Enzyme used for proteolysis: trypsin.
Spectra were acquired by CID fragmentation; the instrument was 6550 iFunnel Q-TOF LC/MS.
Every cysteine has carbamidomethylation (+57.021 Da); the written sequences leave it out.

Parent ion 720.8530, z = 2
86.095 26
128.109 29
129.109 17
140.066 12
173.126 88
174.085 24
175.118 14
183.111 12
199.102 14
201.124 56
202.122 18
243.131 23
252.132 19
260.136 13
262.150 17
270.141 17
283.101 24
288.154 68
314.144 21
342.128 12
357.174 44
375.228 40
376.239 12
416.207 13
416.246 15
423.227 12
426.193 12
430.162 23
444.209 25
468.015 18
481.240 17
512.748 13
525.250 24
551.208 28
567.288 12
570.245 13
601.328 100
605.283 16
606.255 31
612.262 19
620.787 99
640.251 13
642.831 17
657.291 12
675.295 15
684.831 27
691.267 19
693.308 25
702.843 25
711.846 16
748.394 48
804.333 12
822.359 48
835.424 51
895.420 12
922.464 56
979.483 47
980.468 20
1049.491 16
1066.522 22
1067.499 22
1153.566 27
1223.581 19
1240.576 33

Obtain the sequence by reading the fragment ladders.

The precursor is at m/z 720.8530, its charge is 2+, and its neutral mass is 1439.691 Da.

y-ion series, C-terminus onward, starting at 19.018 (water plus a proton):
y1 175.118: +156.100 = R
y2 262.150: +87.032 = S
y3 375.228: +113.078 = L/I
y5 601.328: +226.100 = tentatively E + P, order unknown
y6 748.394: +147.066 = F
y7 835.424: +87.030 = S
y8 922.464: +87.040 = S
y9 979.483: +57.019 = G
y10 1066.522: +87.039 = S
y11 1153.566: +87.044 = S
Mass difference, last y ion to MH+: 287.13 = tentatively M + R, or T + W, order unknown

Reading the b ions from the N-terminus, with a proton (1.007) as the start:
b2 201.124: +200.117 = tentatively L/I + S, or T + V, order unknown
b3 288.154: +87.030 = S
b? 693.308: +405.154 = an unresolved gap

Putting the steps together: [200.117]SSSGSSF[226.100]LSR. This is not a full sequence. L stands for leucine or isoleucine, which have the same mass.

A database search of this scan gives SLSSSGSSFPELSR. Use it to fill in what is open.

200.117 = SL (calculated 200.116)
226.100 = PE (calculated 226.095)
The peptide's calculated mass is 1439.689 Da.

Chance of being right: 0.99
Peak labels: 86.095: L/I immonium | 173.126: a2+ | 175.118: y1+ | 183.111: b2-H2O+ | 201.124: b2+ | 243.131: int. EL | 262.150: y2+ | 270.141: b3-H2O+ | 288.154: b3+ | 357.174: b4-H2O+ | 375.228: y3+ | 444.209: b5-H2O+ | 481.240: y9-H2O++ | 525.250: y10-NH3++ | 601.328: y5+ | 620.787: y12++ | 675.295: b8-H2O+ | 693.308: b8+ | 711.846: precursor-H2O++ | 748.394: y6+ | 822.359: b9-H2O+ | 835.424: y7+ | 922.464: y8+ | 979.483: y9+ | 1049.491: y10-NH3+ | 1066.522: y10+ | 1153.566: y11+ | 1240.576: y12+